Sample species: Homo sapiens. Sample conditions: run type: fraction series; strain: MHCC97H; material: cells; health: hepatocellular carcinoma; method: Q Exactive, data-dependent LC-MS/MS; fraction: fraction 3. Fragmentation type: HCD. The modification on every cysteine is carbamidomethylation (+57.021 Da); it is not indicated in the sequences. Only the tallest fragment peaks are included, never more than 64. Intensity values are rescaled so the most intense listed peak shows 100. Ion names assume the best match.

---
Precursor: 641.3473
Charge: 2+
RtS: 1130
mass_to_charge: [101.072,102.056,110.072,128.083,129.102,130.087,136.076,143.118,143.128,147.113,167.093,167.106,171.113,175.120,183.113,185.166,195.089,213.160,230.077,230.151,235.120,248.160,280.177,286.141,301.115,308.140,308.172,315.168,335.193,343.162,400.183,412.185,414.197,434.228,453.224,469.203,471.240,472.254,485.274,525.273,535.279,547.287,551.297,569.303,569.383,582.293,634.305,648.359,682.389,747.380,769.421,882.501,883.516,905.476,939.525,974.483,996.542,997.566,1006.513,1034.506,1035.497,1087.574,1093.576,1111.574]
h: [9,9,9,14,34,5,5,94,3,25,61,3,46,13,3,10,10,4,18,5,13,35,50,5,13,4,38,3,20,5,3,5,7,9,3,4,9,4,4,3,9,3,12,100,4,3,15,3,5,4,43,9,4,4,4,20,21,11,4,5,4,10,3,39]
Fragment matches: y1 (147.113), y2 (248.160), y3 (335.193), y4 (472.254), y5 (569.303), y6 (682.389), y7 (769.421), y8 (882.501), y9 (939.525), y10 (996.542), y11 (1111.574), b2 (171.113), b3 (286.141), b4 (343.162), b5 (400.183), y1-H2O (129.102), y1-NH3 (130.087), y2-H2O (230.151), y5-H2O (551.297), y11-H2O (1093.576), y11-H2O^2+ (547.287), b7-H2O (582.293), a2 (143.118), a4 (315.168), int(DGG) (230.077), int(PH) (235.120), immonium H (110.072)
Best candidate: AVDGGLSIPHSTK, probability 90%
PTMs: none | Elemental formula: C55H92N16O19 | Mass error: +5.9 ppm | Protein: Large ribosomal subunit protein uL18 (RPL5, P46777) | Taxon: Homo sapiens | Precursor neutral mass: 1280.680 Da | Residues the ladder does not order: A1-V2